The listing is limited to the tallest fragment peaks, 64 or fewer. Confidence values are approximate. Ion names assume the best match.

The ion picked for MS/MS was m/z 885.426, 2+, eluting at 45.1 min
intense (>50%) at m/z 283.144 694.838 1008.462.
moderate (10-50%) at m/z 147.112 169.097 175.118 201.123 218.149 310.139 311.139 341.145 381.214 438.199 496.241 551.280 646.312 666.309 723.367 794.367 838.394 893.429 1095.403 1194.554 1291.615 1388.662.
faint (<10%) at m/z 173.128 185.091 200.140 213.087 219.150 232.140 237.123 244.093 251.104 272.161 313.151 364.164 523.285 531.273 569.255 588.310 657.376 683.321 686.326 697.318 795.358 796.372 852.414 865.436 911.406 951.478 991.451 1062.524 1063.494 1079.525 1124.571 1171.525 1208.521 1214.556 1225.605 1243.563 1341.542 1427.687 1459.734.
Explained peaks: 147.112 -> y1, 169.097 -> int AP, 185.091 -> int PD-CO, 200.140 -> y2-H2O, 201.123 -> y2-NH3, 213.087 -> int PD, 218.149 -> y2, 244.093 -> int DQ, 283.144 -> a2, 310.139 -> int PPD, 311.139 -> b2, 341.145 -> int PDQ, 364.164 -> b3-H2O, 381.214 -> y3, 438.199 -> int PPDQ, 496.241 -> y4, 551.280 -> int PPDQI, 569.255 -> int PDQID, 646.312 -> y11^2, 666.309 -> int PPDQID, 686.326 -> y12-NH3^2, 694.838 -> y12^2, 697.318 -> int PDQIDQ, 723.367 -> y6, 838.394 -> y7, 951.478 -> y8, 1194.554 -> y10, 1291.615 -> y11, 1388.662 -> y12
Match: FYAPPDQIDQVDYAK
Assignment confidence: 0.99
Runners-up: none
Mods: none; Calculated monoisotopic mass: 1768.8308 Da; Explained intensity: 65%; Observed mass: 1768.837 Da

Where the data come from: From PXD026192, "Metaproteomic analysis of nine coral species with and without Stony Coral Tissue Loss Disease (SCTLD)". The proteins underwent trypsin digestion. Analysis was carried out on Orbitrap Fusion Lumos.